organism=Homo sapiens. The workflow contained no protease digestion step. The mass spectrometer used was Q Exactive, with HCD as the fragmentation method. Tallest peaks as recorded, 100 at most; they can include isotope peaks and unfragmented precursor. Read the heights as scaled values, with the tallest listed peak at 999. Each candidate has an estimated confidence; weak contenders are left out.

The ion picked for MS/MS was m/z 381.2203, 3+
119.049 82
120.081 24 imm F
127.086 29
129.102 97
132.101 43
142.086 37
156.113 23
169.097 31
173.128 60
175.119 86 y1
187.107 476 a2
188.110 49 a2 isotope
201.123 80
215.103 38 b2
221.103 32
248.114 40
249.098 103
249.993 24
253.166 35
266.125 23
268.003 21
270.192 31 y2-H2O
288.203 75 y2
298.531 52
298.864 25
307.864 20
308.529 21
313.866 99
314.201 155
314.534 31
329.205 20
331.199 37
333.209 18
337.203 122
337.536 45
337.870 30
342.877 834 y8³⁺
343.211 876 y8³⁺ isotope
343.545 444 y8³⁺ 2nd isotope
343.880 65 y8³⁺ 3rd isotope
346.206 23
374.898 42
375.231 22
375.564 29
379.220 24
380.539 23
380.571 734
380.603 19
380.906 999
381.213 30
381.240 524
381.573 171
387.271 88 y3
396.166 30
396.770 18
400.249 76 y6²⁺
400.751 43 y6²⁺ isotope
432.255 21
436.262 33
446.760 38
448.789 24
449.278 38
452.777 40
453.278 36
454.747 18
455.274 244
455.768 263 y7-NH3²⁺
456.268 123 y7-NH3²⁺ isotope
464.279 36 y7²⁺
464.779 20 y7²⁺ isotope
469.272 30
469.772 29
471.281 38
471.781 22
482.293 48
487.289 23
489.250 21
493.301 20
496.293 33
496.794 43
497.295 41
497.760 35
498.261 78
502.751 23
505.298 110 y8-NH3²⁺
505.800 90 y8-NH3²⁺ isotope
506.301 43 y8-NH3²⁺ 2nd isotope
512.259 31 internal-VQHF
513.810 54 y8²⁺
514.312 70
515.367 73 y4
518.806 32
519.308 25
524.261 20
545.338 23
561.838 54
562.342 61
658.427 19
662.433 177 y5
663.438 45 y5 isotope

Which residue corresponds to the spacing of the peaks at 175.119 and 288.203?
The two peaks differ by 113.084; this matches leucine or isoleucine (L/I), residue mass 113.084.

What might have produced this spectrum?
DVQHFKVLR [99%]